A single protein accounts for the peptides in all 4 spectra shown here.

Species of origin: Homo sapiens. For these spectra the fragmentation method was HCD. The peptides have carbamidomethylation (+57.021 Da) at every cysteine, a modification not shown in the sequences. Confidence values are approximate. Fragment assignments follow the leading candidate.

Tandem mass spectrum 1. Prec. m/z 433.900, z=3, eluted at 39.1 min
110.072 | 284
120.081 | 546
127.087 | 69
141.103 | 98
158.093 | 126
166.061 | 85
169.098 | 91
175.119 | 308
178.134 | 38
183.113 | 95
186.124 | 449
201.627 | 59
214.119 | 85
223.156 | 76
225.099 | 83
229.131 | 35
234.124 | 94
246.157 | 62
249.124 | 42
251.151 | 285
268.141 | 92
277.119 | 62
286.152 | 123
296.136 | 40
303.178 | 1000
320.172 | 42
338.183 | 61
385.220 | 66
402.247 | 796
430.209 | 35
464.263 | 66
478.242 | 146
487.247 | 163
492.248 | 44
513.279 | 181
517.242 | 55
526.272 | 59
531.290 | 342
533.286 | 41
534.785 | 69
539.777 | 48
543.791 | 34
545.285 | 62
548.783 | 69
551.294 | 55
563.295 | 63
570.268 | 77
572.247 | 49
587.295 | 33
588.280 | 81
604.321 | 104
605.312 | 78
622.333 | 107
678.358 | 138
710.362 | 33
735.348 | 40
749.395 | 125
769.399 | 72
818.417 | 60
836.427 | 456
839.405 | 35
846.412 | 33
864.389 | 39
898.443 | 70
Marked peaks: 175.119 [y1]; 246.157 [y2]; 303.178 [y3]; 402.247 [y4]; 201.627 [y4++]; 531.290 [y5]; 678.358 [y6]; 749.395 [y7]; 836.427 [y8]; 487.247 [y9++]; 543.791 [y10++]; 214.119 [b2]; 464.263 [b4]; 551.294 [b5]; 622.333 [b6]; 769.399 [b7]; 898.443 [b8]; 563.295 [b11++]; 158.093 [y1-NH3]; 229.131 [y2-NH3]; 286.152 [y3-NH3]; 385.220 [y4-NH3]; 513.279 [y5-H2O]; 818.417 [y8-H2O]; 478.242 [y9-H2O++]; 534.785 [y10-H2O++]; 533.286 [b5-H2O]; 604.321 [b6-H2O]; 605.312 [b6-NH3]; 186.124 [a2]; 223.156 [LH-CO internal]; 225.099 [HS internal]; 249.124 [FE-CO internal]; 251.151 [LH internal]; 277.119 [FE internal]; 296.136 [HSA internal]; 320.172 [LHS-H2O internal]; 338.183 [LHS internal]; 110.072 [imm. H]; 120.081 [imm. F]
Candidates, best first: {"NVLHSAFEVGAR": 0.99}

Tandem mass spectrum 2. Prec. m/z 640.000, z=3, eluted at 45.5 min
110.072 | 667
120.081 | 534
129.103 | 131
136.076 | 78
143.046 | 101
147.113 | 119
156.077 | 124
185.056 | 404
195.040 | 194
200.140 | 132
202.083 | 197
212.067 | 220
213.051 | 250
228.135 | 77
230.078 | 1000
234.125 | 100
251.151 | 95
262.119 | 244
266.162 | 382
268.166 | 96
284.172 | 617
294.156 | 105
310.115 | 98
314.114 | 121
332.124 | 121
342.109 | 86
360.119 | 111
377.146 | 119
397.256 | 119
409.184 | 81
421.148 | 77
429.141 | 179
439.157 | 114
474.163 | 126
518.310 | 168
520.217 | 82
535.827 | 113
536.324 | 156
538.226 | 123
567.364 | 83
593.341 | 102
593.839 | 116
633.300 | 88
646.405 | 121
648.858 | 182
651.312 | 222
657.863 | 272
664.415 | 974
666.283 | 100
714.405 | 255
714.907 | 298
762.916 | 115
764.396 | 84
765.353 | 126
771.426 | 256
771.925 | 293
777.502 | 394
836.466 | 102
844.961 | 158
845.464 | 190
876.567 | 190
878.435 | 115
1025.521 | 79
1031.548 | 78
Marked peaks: 147.113 [y1]; 284.172 [y2]; 397.256 [y3]; 567.364 [y5]; 664.415 [y6]; 777.502 [y7]; 876.567 [y8]; 535.827 [y10++]; 593.341 [y11++]; 657.863 [y12++]; 714.405 [y13++]; 771.426 [y14++]; 844.961 [y15++]; 230.078 [b2]; 377.146 [b3]; 129.103 [y1-H2O]; 266.162 [y2-H2O]; 648.858 [y12-H2O++]; 762.916 [y14-NH3++]; 212.067 [b2-H2O]; 213.051 [b2-NH3]; 360.119 [b3-NH3]; 474.163 [b4-NH3]; 202.083 [a2]; 200.140 [NI-CO internal]; 228.135 [NI internal]; 234.125 [NF-CO internal]; 251.151 [IH internal]; 262.119 [NF internal]; 268.166 [LPG internal]; 294.156 [GHV internal]; 310.115 [DGH internal]; 409.184 [DGHV internal]; 439.157 [EDGH internal]; 518.310 [PGLIH internal]; 110.072 [imm. H]; 120.081 [imm. F]; 593.839 [y11++ M+1]; 714.907 [y13++ M+1]; 771.925 [y14++ M+1]; 845.464 [y15++ M+1]
Candidates, best first: {"DNFNIEDGHVLPGLIHK": 0.99}

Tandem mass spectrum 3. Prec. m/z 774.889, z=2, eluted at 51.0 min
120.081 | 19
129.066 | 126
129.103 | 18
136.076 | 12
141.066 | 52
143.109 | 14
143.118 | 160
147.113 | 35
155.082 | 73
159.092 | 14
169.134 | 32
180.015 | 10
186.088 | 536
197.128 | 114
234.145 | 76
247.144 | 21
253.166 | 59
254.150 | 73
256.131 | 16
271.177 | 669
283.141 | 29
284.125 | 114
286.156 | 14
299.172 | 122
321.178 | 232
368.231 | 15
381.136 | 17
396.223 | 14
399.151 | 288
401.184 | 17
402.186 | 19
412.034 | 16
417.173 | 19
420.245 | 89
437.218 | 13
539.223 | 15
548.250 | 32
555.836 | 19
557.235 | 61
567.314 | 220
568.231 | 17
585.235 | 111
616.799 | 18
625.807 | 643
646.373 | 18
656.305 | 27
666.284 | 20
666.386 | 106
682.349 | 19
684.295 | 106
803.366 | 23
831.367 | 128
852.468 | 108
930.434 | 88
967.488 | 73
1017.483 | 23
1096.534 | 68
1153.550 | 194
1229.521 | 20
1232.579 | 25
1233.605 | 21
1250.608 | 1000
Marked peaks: 147.113 [y1]; 234.145 [y2]; 321.178 [y3]; 420.245 [y4]; 567.314 [y5]; 666.386 [y6]; 852.468 [y7]; 967.488 [y8]; 1096.534 [y9]; 1153.550 [y10]; 1250.608 [y11]; 625.807 [y11++]; 682.349 [y12++]; 129.066 [b2]; 186.088 [b3]; 299.172 [b4]; 396.223 [b5]; 129.103 [y1-H2O]; 616.799 [y11-H2O++]; 271.177 [a4]; 368.231 [a5]; 155.082 [PG internal]; 247.144 [VF internal]; 284.125 [PGE internal]; 286.156 [WV internal]; 399.151 [PGED internal]; 401.184 [DWV internal]; 548.250 [DWVF internal]; 585.235 [PGEDW internal]; 684.295 [PGEDWV internal]; 120.081 [imm. F]; 159.092 [imm. W]
Candidates, best first: {"GAGLPGEDWVFVSSK": 0.99}

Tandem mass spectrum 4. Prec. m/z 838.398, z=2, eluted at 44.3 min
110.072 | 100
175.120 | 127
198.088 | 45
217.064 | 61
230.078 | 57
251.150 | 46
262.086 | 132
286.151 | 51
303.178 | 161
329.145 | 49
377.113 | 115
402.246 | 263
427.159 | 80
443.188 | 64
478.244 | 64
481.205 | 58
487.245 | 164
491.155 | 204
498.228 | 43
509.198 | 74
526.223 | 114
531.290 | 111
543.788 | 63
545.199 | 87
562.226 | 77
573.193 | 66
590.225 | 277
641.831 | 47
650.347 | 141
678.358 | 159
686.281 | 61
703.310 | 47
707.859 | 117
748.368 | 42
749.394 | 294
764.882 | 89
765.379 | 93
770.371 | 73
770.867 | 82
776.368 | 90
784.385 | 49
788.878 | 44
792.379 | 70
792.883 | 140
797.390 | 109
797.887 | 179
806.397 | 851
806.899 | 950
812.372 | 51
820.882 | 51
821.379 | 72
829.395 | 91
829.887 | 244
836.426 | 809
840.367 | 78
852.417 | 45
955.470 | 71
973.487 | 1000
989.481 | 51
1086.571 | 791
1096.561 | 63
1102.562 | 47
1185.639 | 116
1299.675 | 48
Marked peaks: 175.120 [y1]; 303.178 [y3]; 402.246 [y4]; 531.290 [y5]; 678.358 [y6]; 749.394 [y7]; 836.426 [y8]; 973.487 [y9]; 487.245 [y9++]; 1086.571 [y10]; 543.788 [y10++]; 1185.639 [y11]; 1299.675 [y12]; 650.347 [y12++]; 707.859 [y13++]; 764.882 [y14++]; 262.086 [b2]; 377.113 [b3]; 491.155 [b4]; 590.225 [b5]; 703.310 [b6]; 840.367 [b7]; 286.151 [y3-NH3]; 955.470 [y9-H2O]; 478.244 [y9-H2O++]; 641.831 [y12-NH3++]; 198.088 [b2-CH4SO]; 427.159 [b4-CH4SO]; 526.223 [b5-CH4SO]; 573.193 [b5-NH3]; 686.281 [b6-NH3]; 776.368 [b7-CH4SO]; 562.226 [a5]; 812.372 [a7]; 806.397 [prec-CH4SO++]; 829.395 [prec-H2O++]; 829.887 [prec-NH3++]; 230.078 [ND internal]; 251.150 [LH internal]; 329.145 [DNV internal]; 443.188 [NDNV internal]; 110.072 [imm. H]; 765.379 [y14++ M+1]; 806.899 [prec-CH4SO++ M+1]
Candidates, best first: {"M(ox)NDNVLHSAFEVGAR": 0.99}

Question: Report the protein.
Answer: GDP-L-fucose synthase (GFUS, Q13630).

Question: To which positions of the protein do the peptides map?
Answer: GAGLPGEDWVFVSSK (30-44), MNDNVLHSAFEVGAR (93-107), NVLHSAFEVGAR (96-107), DNFNIEDGHVLPGLIHK (178-194).

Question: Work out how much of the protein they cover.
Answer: Together they cover 47 out of 321 residues (15%).